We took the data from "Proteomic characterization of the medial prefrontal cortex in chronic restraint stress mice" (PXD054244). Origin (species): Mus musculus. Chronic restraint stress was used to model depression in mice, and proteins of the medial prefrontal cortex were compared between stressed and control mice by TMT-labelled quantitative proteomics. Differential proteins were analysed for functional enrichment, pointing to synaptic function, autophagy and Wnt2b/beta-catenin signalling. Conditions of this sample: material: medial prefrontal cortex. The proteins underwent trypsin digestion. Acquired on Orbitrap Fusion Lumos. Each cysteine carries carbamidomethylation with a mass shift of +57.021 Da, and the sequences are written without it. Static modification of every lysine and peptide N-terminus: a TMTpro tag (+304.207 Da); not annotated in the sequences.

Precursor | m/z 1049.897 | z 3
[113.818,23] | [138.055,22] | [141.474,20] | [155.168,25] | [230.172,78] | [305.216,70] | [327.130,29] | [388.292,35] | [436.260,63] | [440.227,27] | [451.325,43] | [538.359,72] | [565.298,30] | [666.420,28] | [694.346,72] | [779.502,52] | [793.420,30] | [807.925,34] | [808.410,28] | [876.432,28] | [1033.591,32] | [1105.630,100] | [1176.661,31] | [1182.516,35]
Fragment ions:
305.216 → cleaved tag
436.260 → b1
451.325 → y1
538.359 → y2
565.298 → b2
666.420 → y3
694.346 → b3
779.502 → y4
793.420 → b4
807.925 → b9^2
1105.630 → y7
1176.661 → y8
1182.516 → b8
Peptide candidates:
* MEEVCGGDKPFLAPNDLQSK, secure
Mods: only the fixed ones; Explained intensity: 66%; Cleavages seen: 12 of 19; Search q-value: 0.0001; Source protein: Atlastin-1 (Atl1, Q8BH66); Protein positions: 371-390; Taxon: Mus musculus; Precursor neutral mass: 3146.669 Da; Residues whose order the peaks leave open: C5-D8, P10-L12, P14-D16